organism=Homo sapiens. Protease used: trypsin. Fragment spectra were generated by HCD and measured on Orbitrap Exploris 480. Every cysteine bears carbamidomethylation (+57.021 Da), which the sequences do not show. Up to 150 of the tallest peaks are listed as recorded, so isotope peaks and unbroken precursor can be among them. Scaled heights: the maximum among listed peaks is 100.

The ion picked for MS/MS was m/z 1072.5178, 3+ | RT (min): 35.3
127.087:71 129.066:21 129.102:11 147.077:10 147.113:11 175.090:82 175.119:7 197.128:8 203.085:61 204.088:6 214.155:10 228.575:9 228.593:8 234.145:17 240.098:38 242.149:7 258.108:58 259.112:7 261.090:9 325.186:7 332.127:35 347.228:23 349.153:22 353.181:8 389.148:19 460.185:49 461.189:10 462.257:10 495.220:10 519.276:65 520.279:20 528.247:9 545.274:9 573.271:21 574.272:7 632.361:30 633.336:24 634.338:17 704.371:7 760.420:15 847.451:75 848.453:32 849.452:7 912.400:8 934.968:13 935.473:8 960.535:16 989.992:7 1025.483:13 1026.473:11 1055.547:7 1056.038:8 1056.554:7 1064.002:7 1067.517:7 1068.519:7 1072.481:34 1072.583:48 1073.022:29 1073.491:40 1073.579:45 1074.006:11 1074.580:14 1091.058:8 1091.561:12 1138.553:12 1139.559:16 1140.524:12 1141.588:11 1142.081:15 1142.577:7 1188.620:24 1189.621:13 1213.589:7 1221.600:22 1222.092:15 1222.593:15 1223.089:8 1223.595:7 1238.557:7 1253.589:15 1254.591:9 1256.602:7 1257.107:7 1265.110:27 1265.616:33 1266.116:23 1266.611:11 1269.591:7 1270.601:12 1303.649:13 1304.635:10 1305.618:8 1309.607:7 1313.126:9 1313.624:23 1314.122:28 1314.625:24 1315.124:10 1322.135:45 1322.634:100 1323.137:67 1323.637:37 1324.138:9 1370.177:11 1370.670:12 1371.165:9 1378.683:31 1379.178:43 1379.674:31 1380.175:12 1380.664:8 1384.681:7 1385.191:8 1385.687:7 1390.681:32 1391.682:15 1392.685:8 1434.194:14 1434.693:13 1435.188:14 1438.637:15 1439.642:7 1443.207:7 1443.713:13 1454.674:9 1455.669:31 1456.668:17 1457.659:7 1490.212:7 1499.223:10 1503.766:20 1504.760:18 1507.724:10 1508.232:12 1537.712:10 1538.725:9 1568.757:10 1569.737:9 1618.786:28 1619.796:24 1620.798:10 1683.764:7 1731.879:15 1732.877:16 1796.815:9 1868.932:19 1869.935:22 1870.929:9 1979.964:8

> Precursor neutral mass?
3214.532 Da, where the mass equals 3 times (m/z − 1.00728).

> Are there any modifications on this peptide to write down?
None to report.

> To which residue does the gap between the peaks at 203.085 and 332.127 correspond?
gap=129.042; residue=glutamate (E); residue mass=129.043

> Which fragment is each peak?
- y1-H2O, 129.102
- y1, 147.113
- a2, 175.090
- b2, 203.085
- b2 M+1, 204.088
- int(QI-CO), 214.155
- y2, 234.145
- int(EQ-H2O), 240.098
- int(QI), 242.149
- int(EQ), 258.108
- int(EQ) M+1, 259.112
- int(ME), 261.090
- b3, 332.127
- y3, 347.228
- int(MEQ), 389.148
- b4, 460.185
- b4 M+1, 461.189
- y4, 462.257
- y5, 519.276
- y5 M+1, 520.279
- a5, 545.274
- b5, 573.271
- b5 M+1, 574.272
- y6, 632.361
- y7, 760.420
- y8, 847.451
- y8 M+1, 848.453
- y8 M+2, 849.452
- y17++, 934.968
- y17++ M+1, 935.473
- y9, 960.535
- y18-H2O++, 989.992
- y19++, 1055.547
- y20++, 1091.058
- y20++ M+1, 1091.561
- y21++, 1141.588
- y21++ M+1, 1142.081
- y21++ M+2, 1142.577
- y11, 1188.620
- y11 M+1, 1189.621
- y22++, 1221.600
- y22++ M+1, 1222.092
- y22++ M+2, 1222.593
- y22++ M+3, 1223.089
- y23-NH3++, 1256.602
- y23-NH3++ M+1, 1257.107
- y23++, 1265.110
- y23++ M+1, 1265.616
- y23++ M+2, 1266.116
- y23++ M+3, 1266.611
- y12, 1303.649
- y24-H2O++, 1313.126
- y24-NH3++, 1313.624
- y24-NH3++ M+1, 1314.122
- y24-NH3++ M+2, 1314.625
- y24-NH3++ M+3, 1315.124
- y24++, 1322.135
- y24++ M+1, 1322.634
- y24++ M+2, 1323.137
- y24++ M+3, 1323.637
- y25-NH3++, 1370.177
- y25-NH3++ M+1, 1370.670
- y25-NH3++ M+2, 1371.165
- y25++, 1378.683
- y25++ M+1, 1379.178
- y25++ M+2, 1379.674
- y25++ M+3, 1380.175
- y13, 1390.681
- y13 M+1, 1391.682
- y13 M+2, 1392.685
- y26-NH3++, 1434.194
- y26-NH3++ M+1, 1434.693
- y26-NH3++ M+2, 1435.188
- y14, 1503.766
- y14 M+1, 1504.760
- y15, 1618.786
- y15 M+1, 1619.796
- y15 M+2, 1620.798
- y16, 1731.879
- y16 M+1, 1732.877
- y17, 1868.932
- y17 M+1, 1869.935
- y17 M+2, 1870.929
- y18-NH3, 1979.964

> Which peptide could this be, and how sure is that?
AMEQINSCTALQHLDLSDNNISQIGDLSK
Estimated probability: 0.99
Other contenders: none in contention

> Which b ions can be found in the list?
b2, b3, b4 and b5.